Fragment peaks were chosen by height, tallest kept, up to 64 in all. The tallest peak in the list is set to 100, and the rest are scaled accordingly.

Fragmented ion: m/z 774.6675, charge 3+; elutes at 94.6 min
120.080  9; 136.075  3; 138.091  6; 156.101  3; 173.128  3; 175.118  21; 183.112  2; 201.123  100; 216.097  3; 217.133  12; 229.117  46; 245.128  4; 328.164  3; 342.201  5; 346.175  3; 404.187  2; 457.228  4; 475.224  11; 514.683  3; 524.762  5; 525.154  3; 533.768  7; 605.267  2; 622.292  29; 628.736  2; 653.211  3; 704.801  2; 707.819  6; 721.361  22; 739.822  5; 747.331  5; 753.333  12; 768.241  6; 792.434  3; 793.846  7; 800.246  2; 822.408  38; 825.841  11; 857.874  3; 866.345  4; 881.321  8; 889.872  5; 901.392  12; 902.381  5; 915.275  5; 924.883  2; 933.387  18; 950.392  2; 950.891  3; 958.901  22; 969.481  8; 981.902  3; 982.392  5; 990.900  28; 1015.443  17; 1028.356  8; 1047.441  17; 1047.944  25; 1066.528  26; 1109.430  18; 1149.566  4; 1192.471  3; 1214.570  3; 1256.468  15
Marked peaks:
  120.080 imm F
  175.118 y_1
  201.123 a_2
  216.097 int(SQ)
  217.133 int(PF-CO)
  229.117 b_2
  245.128 int(PF)
  328.164 int(PFT-H2O)
  342.201 b_3
  346.175 int(PFT)
  404.187 y_3
  457.228 b_4
  475.224 y_4
  524.762 y_9-H2O^2
  533.768 y_9^2
  605.267 y_5-NH3
  622.292 y_5
  721.361 y_6
  753.333 parent-CH4SO^3
  793.846 y_15-CH4SO^2
  822.408 y_7
  825.841 y_15^2
  857.874 y_16-CH4SO^2
  866.345 b_8
  889.872 y_16^2
  901.392 y_17-CH4SO^2
  933.387 y_17^2
  958.901 y_18-CH4SO^2
  969.481 y_8
  981.902 y_18-H2O^2
  982.392 y_18-NH3^2
  990.900 y_18^2
  1015.443 y_19-CH4SO^2
  1047.441 y_19^2
  1047.944 y_19^2 M+1
  1066.528 y_9
  1109.430 b_11
  1149.566 y_10-CH4SO
  1192.471 b_12-CH4SO
  1256.468 b_12
Suggested sequence: DIIDSQGDAGDM[+15.9949]PFTVFANDR + a sodium ion in place of a proton (+21.982 Da) (site open)
Certainty: 90%
Other candidates: none found
From protein: PEFG-CTERM sorting domain-containing protein (NVIE_022810, A0A060HTW6)
Organism: Nitrososphaera viennensis
Measured neutral mass: 2320.981 Da

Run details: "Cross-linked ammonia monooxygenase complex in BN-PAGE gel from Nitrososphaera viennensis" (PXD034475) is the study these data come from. The material is from Nitrososphaera viennensis EN76. Recorded for this sample: strain: EN76; material: membrane protein complex (ammonia monooxygenase band); treatment: DSSO cross-linking; medium: freshwater medium with ammonium chloride and pyruvate, continuous culture; extract: DDM membrane extract, BN-PAGE band 7. Cleavage enzyme: trypsin. MS/MS on Q Exactive HF, fragmentation by HCD.